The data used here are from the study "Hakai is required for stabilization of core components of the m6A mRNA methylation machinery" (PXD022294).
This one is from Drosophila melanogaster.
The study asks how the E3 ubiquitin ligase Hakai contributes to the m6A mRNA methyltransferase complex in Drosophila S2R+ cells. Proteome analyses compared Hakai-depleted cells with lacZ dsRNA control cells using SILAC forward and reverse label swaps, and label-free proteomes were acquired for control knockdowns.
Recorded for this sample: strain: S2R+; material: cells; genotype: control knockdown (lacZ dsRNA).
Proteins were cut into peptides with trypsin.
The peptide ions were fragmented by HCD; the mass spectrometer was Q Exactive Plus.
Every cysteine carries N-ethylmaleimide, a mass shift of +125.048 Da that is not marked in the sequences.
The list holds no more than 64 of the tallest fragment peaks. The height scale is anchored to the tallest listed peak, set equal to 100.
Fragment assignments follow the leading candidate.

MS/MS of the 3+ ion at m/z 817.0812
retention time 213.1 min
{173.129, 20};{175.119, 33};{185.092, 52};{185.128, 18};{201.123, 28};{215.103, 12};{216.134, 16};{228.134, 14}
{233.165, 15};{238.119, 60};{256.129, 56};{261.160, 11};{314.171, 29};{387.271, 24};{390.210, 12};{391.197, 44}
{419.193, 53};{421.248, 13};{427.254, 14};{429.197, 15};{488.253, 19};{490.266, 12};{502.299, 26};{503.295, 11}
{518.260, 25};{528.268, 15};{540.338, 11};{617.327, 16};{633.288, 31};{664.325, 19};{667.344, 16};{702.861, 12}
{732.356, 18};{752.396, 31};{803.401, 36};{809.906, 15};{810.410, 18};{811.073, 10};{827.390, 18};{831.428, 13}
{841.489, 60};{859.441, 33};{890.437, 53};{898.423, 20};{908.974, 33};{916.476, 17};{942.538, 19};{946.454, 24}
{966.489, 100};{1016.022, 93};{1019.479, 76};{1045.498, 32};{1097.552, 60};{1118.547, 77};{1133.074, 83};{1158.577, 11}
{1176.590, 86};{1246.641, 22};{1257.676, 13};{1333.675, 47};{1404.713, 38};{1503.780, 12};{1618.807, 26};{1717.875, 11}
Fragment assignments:
y1	175.119
b2	185.092
internal VD	215.103
internal SK	216.134
a3	228.134
b3-18	238.119
b3	256.129
internal VDV	314.171
y3	387.271
a4	391.197
b4	419.193
internal DVVD	429.197
a5	490.266
y4	502.299
b5	518.260
y5	617.327
b6	633.288
y11(2+)	667.344
y12(2+)	702.861
b7	732.356
y13(2+)	752.396
y6	803.401
y14(2+)	809.906
y14(2+) iso1	810.410
precursor-18(3+)	811.073
b8	831.428
y15(2+)	859.441
y7	890.437
y16(2+)	908.974
b9	946.454
y17(2+)	966.489
y18(2+)	1016.022
y8	1019.479
y19(2+)	1097.552
y9	1118.547
y20(2+)	1133.074
y21(2+)	1176.590
y10	1246.641
y11	1333.675
y12	1404.713
y13	1503.780
y14	1618.807
y15	1717.875
Top hit: PSAYVDVVDVASKVESWDDLVR 99%
Chemical formula: C109H169N27O37
Mass error: +1.8 ppm
Matched intensity: 80%
Backbone bonds with an ion: 20 of 21
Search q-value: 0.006
Species: Drosophila melanogaster
Termini: one end was not made by the enzyme